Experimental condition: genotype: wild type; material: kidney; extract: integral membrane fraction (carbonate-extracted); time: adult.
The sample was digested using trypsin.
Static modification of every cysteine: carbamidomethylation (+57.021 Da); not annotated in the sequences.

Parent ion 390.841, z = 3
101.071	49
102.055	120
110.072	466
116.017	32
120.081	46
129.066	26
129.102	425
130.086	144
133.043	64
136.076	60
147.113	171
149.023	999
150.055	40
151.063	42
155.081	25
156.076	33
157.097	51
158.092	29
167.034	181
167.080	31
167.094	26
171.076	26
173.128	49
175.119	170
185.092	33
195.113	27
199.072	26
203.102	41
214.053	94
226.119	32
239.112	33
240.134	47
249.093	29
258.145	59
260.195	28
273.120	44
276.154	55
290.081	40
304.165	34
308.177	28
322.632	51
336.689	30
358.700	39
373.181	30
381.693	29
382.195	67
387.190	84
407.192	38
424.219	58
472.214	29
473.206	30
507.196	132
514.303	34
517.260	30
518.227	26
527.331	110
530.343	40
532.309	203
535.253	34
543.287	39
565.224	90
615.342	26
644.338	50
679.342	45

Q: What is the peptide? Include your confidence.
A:
#1 KYDQACEEK [near certain, 99%]

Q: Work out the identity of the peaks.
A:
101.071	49 imm(Q)
102.055	120 imm(E)
110.072	466 none
116.017	32 none
120.081	46 none
129.066	26 none
129.102	425 y1-H2O
130.086	144 y1-NH3
133.043	64 imm(C(cam))
136.076	60 imm(Y)
147.113	171 y1
149.023	999 none
150.055	40 none
151.063	42 none
155.081	25 none
156.076	33 none
157.097	51 none
158.092	29 none
167.034	181 none
167.080	31 none
167.094	26 none
171.076	26 none
173.128	49 none
175.119	170 none
185.092	33 none
195.113	27 none
199.072	26 none
203.102	41 y3^2
214.053	94 none
226.119	32 none
239.112	33 none
240.134	47 none
249.093	29 none
258.145	59 y2-H2O
260.195	28 none
273.120	44 none
276.154	55 y2
290.081	40 none
304.165	34 none
308.177	28 none
322.632	51 none
336.689	30 none
358.700	39 none
373.181	30 none
381.693	29 none
382.195	67 none
387.190	84 y3-H2O
407.192	38 b3
424.219	58 none
472.214	29 none
473.206	30 none
507.196	132 none
514.303	34 none
517.260	30 none
518.227	26 b4-NH3
527.331	110 none
530.343	40 none
532.309	203 none
535.253	34 b4
543.287	39 none
565.224	90 y4
615.342	26 none
644.338	50 none
679.342	45 none

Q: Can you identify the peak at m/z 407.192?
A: m/z 407.192 represents b3, namely the first 3 residues (KYD), charge 1+.

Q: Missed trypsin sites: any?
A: Missed cleavage count: 1; located after K1.

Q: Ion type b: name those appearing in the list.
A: b3 and b4.